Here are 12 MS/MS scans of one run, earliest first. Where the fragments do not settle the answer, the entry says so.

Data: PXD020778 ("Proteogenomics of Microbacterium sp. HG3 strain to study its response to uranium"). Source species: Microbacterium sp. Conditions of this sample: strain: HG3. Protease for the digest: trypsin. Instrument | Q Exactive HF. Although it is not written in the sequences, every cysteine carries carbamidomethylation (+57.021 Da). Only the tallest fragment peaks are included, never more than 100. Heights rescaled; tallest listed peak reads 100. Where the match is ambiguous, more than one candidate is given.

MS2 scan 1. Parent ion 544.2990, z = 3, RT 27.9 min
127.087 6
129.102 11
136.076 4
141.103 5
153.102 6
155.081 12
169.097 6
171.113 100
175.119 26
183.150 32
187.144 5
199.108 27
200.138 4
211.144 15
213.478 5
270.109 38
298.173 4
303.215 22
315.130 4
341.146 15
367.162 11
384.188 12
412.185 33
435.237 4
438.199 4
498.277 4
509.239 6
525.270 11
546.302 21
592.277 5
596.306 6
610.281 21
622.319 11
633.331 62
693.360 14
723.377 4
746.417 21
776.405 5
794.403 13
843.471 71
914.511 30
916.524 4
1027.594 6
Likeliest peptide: VAPADAAVAYRQRSR [0.60]; or anything else [0.40]
Annotation: {"136.076": "Imm-Y", "153.102": "b2-H2O", "171.113": "b2", "175.119": "y1", "525.270": "b6", "596.306": "b7"}

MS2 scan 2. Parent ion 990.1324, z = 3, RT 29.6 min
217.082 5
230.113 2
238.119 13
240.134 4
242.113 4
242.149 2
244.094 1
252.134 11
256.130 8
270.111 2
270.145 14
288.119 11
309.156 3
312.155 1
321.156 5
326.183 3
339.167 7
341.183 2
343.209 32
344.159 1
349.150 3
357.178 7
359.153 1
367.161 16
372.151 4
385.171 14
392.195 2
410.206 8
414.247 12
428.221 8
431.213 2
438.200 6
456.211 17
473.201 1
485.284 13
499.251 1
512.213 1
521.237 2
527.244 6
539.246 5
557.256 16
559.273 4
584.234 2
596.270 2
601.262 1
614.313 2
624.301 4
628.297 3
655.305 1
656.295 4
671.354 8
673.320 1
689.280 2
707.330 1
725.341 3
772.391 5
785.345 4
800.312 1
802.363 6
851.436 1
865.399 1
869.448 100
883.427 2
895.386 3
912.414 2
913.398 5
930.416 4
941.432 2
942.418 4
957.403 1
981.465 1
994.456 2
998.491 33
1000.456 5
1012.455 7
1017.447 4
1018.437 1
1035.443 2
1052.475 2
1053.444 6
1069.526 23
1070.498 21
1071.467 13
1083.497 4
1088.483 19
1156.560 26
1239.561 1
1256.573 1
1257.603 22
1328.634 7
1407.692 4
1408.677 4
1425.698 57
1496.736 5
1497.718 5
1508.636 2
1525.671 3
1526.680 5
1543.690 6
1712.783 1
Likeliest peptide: no reliable match

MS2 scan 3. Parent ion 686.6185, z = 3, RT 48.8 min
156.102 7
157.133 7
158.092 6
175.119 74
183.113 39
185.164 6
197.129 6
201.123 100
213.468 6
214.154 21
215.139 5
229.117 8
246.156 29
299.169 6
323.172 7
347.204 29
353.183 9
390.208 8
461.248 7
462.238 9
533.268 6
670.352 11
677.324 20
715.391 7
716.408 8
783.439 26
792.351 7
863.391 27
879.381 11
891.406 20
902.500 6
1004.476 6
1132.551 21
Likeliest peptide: unknown

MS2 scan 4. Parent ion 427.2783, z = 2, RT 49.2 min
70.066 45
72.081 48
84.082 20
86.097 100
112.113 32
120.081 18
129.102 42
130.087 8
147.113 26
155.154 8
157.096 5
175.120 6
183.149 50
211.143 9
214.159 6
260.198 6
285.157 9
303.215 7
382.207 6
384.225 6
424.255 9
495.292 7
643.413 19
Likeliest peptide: QVGVPILK [0.65]; or anything else [0.35]
Annotation: {"70.066": "Imm-P", "72.081": "Imm-V", "84.082": "Imm-K-NH3", "86.097": "Imm-L/I", "129.102": "y1-H2O", "130.087": "y1-NH3", "147.113": "y1", "157.096": "internal-VG", "183.149": "internal-PI-CO", "211.143": "internal-PI", "260.198": "y2", "285.157": "b3", "384.225": "b4"}

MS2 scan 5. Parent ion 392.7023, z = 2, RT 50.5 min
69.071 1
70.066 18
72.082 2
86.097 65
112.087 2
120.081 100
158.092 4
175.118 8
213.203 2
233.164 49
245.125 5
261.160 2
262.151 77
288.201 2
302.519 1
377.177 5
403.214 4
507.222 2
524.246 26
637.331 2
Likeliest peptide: unassigned

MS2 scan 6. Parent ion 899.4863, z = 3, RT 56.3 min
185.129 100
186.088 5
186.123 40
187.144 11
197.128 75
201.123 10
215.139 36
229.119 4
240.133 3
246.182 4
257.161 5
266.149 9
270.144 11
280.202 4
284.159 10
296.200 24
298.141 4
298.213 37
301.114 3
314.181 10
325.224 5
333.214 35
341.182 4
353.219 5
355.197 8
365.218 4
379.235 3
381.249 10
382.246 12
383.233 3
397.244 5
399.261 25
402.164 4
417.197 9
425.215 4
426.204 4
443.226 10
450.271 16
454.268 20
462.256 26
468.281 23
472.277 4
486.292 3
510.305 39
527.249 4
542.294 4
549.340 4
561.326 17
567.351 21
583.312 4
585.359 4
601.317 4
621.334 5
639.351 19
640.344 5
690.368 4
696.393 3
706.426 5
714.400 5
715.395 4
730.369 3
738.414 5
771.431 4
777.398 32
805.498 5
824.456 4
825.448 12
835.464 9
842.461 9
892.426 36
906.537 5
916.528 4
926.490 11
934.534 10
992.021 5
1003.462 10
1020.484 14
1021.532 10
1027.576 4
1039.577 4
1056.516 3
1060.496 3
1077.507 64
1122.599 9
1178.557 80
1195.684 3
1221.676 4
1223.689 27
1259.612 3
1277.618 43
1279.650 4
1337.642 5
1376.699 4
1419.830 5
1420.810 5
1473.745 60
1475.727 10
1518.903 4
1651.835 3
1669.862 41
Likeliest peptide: unassigned

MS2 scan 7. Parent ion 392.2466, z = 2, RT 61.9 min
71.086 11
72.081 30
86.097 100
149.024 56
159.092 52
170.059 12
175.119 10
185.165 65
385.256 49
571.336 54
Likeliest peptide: LVPGNKR [0.45]; or anything else [0.55]
Annotation: {"72.081": "Imm-V", "86.097": "Imm-L/I", "175.119": "y1", "185.165": "a2", "571.336": "y5"}

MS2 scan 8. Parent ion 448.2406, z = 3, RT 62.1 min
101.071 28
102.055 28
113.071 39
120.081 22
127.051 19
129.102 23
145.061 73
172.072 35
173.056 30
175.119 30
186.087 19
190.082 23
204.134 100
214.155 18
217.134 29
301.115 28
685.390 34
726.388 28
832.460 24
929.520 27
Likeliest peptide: unassigned

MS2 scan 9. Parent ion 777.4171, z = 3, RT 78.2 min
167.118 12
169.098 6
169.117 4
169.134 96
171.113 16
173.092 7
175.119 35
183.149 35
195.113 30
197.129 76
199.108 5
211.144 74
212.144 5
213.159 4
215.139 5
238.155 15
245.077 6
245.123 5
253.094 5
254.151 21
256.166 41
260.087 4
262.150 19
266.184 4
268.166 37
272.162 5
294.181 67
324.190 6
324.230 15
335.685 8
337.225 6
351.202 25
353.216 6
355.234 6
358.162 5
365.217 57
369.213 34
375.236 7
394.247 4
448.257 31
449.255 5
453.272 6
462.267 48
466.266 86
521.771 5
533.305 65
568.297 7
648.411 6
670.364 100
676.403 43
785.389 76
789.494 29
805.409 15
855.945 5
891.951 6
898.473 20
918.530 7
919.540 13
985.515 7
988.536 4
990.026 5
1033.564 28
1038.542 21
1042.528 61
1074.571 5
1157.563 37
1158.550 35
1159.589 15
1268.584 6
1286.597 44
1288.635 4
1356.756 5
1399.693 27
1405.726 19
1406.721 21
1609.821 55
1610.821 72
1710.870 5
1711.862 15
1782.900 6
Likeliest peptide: unassigned

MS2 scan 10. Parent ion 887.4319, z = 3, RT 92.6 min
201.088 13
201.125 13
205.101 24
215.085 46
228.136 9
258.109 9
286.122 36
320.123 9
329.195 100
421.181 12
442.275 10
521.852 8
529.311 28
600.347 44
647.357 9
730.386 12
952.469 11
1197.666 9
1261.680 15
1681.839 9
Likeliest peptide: unknown
A peptide near this m/z would explain some peaks: GAVPFTYTGDLGQYDEDDIASIPGR (3+, m/z 886.42): b3 228.136, y3 329.195, y4 442.275, y5 529.311, y6 600.347

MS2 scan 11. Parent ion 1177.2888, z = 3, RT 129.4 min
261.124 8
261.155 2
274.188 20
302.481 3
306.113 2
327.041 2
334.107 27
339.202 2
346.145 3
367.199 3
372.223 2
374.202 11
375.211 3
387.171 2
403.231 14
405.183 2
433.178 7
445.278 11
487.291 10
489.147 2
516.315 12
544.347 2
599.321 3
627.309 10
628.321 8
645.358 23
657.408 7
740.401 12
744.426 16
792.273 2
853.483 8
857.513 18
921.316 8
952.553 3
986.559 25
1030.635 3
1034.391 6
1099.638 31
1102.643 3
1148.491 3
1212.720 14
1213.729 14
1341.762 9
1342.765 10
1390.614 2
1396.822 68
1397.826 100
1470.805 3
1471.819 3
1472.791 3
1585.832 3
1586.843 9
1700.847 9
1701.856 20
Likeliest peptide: unidentified

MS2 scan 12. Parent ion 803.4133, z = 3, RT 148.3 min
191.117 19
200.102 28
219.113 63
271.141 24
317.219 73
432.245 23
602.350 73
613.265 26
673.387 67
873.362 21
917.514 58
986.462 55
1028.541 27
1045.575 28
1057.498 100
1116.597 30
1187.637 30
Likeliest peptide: none found